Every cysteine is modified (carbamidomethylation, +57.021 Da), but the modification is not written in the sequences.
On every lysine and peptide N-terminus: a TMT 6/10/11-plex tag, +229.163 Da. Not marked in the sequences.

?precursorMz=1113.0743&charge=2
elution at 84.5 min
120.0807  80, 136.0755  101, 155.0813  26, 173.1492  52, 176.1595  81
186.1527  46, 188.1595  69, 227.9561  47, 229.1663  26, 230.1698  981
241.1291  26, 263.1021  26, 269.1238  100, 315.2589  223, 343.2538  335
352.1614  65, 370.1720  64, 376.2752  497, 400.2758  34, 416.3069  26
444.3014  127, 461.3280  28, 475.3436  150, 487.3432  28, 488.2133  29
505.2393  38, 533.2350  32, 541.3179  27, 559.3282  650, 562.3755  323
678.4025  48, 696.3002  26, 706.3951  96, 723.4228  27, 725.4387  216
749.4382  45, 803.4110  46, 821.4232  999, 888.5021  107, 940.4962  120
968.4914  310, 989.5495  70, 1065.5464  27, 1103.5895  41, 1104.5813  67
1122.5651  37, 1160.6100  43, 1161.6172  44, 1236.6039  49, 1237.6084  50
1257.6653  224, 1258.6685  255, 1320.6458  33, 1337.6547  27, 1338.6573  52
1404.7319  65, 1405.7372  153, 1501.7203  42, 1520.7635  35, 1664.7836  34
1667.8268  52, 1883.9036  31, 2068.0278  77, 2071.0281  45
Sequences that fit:
1) LTDFDFPGNTYYSVK, probability 90%
Modified residues: only the fixed ones
Mass error: -5.3 ppm
Matched intensity: 84%
Bonds covered: 14 of 14
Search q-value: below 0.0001
Protein: RE15579p (tyn, Q8MS37)
Protein positions: 43-57
Observed mass: 2224.134 Da
Order not shown by the fragments: none
Fragment assignments:
F immonium 120.0807
Y immonium 136.0755
PG internal 155.0813
tag ion 230.1698
DF internal 263.1021
PGN internal 269.1238
a1 315.2589
b1 343.2538
PGNT internal 370.1720
y1 376.2752
a2 416.3069
b2 444.3014
y2 475.3436
PGNTY internal 533.2350
b3-H2O 541.3179
b3 559.3282
y3 562.3755
a4 678.4025
PGNTYY internal 696.3002
b4 706.3951
y4 725.4387
b5-H2O 803.4110
b5 821.4232
y5 888.5021
a6 940.4962
b6 968.4914
y6 989.5495
b7 1065.5464
y7 1103.5895
b8 1122.5651
y8 1160.6100
y8 isotope 1161.6172
b9 1236.6039
b9 isotope 1237.6084
y9 1257.6653
y9 isotope 1258.6685
b10 1337.6547
y10 1404.7319

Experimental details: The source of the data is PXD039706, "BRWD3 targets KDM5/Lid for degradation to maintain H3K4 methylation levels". Sample from Drosophila melanogaster. Conditions of this sample: material: embryos; time: 18-24 h after egg laying; extract: anti-HA immunoprecipitation; mixed conditions: BRWD3-HA IP and Oregon-R control IP, 3 replicates each. Enzymatic digestion was performed using trypsin. The measurements used Orbitrap Fusion as the mass spectrometer and HCD for fragmentation.